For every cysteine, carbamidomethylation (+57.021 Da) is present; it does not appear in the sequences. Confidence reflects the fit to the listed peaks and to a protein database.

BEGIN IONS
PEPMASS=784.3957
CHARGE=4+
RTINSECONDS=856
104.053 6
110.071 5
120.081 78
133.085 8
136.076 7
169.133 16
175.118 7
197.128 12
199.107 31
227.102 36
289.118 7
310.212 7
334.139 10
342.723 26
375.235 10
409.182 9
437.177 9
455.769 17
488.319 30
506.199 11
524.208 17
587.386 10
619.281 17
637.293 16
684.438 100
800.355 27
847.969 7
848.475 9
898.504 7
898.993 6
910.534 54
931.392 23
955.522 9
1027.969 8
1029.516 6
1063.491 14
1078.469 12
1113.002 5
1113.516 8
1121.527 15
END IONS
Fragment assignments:
175.118,y1
375.235,y3
488.319,y4
587.386,y5
684.438,y6
342.723,y6^2+
910.534,y8
455.769,y8^2+
847.969,y15^2+
898.504,y16^2+
955.522,y17^2+
437.177,b4
524.208,b5
637.293,b6
800.355,b7
931.392,b8
1078.469,b9
1027.969,b17^2+
1063.491,b18^2+
506.199,b5-18
619.281,b6-18
409.182,a4
169.133,internal VP-28
197.128,internal VP
199.107,internal PE-28
227.102,internal PE
310.212,internal PVL
104.053,imm M
110.071,imm H
120.081,imm F
136.076,imm Y
848.475,y15^2+ M+1
Peptide candidates:
  (pyro)-QSTHSIYMFFNTSELREAVPEPVLLSR (99%)
Modifications: cyclisation to pyroglutamate on the N-terminus | Chemical formula: C141H216N36O43S | Calculated monoisotopic mass: 3133.5543 Da | Share of listed intensity explained: 91% | Bond coverage: 17 of 26 | From protein: Transforming growth factor beta-1 proprotein (TGFB1, P01137) | Protein positions: 126-152 | Taxon: Homo sapiens | Observed mass: 3133.554 Da

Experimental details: Sample from Homo sapiens. Enzyme: trypsin. Fragmentation used: HCD.